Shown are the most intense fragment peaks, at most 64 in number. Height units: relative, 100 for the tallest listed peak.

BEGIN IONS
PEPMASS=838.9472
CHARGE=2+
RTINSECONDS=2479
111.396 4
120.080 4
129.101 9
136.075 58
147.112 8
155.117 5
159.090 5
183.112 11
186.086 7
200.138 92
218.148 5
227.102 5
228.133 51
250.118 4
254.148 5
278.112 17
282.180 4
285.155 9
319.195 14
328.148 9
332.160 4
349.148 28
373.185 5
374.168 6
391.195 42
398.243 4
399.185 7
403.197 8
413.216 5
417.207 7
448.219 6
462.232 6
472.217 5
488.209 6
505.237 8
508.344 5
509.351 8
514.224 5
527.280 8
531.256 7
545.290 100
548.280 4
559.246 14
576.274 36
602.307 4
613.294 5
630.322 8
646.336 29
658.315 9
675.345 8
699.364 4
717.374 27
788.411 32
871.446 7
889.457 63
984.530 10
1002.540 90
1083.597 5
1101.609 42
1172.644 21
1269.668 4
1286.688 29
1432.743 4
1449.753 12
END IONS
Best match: NLYNAVLTAATPETAK (almost certain)
Chemical formula: C74H121N19O25
Monoisotopic mass: 1675.8781 Da
Error: +1.0 ppm
Cleavages seen: 13 of 15
Order not fixed by the main ion series: N1-L2, P12-E13
Ion assignments: 147.112 = y1, 218.148 = y2, 319.195 = y3, 545.290 = y5, 646.336 = y6, 717.374 = y7, 788.411 = y8, 889.457 = y9, 1002.540 = y10, 1101.609 = y11, 1172.644 = y12, 1286.688 = y13, 1449.753 = y14, 228.133 = b2, 391.195 = b3, 505.237 = b4, 576.274 = b5, 675.345 = b6, 129.101 = y1-H2O, 527.280 = y5-H2O, 699.364 = y7-H2O, 871.446 = y9-H2O, 984.530 = y10-H2O, 1083.597 = y11-H2O, 1269.668 = y13-NH3, 373.185 = b3-H2O, 374.168 = b3-NH3, 488.209 = b4-NH3, 559.246 = b5-NH3, 658.315 = b6-NH3, 200.138 = a2, 548.280 = a5, 186.086 = NA internal, 227.102 = PE internal, 250.118 = YN-CO internal, 278.112 = YN internal, 285.155 = NAV internal, 328.148 = TPE internal, 349.148 = YNA internal, 399.185 = ATPE internal, 448.219 = YNAV internal, 462.232 = LYNA internal, 136.075 = imm Y

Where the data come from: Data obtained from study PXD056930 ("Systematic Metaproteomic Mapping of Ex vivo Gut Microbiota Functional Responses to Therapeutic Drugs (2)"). Sample conditions: organism: human gut metagenome; material: feces (ex vivo cultured gut microbiota). Peptides were produced with trypsin as the protease. The instrument in this experiment was Orbitrap Exploris 480; ions were fragmented by HCD.